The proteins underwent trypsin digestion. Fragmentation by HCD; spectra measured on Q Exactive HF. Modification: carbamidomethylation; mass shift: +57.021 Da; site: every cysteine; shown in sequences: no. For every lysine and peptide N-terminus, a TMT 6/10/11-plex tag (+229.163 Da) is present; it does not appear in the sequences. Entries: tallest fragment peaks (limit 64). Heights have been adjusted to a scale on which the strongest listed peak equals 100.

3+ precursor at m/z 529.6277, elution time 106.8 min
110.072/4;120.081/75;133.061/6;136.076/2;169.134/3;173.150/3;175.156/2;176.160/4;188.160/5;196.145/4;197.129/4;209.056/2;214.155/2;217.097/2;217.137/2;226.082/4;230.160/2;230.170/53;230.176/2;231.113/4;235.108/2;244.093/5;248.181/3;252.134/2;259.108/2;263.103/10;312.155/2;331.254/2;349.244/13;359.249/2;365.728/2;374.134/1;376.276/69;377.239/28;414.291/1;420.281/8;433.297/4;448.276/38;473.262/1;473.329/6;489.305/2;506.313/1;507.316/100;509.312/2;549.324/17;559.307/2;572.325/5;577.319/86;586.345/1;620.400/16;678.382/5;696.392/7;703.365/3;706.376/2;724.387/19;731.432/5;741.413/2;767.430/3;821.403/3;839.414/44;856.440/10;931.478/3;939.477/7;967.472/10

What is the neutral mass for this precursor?
1585.861 Da, the result of (m/z minus 1.00728) times 3.

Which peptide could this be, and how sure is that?
1) FAEFDQIMK (prob. 99%)

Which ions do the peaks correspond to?
y1+: 376.276
y2+: 507.316
y3+: 620.400
b1+: 377.239
b2+: 448.276
b3+: 577.319
b4+: 724.387
b5+: 839.414
b6+: 967.472
y1-NH3+: 359.249
y2-H2O+: 489.305
y4-NH3+: 731.432
b3-H2O+: 559.307
b4-H2O+: 706.376
b5-H2O+: 821.403
a1+: 349.244
a2+: 420.281
a3+: 549.324
a4+: 696.392
a6+: 939.477
int. FD-CO: 235.108
int. DQ: 244.093
int. FD: 263.103
immonium F: 120.081
intact tag: 230.170

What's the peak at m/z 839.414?
m/z 839.414 is assigned as b5+, that is, the first 5 residues (FAEFD), charge 1+.

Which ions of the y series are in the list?
y1, y2 and y3.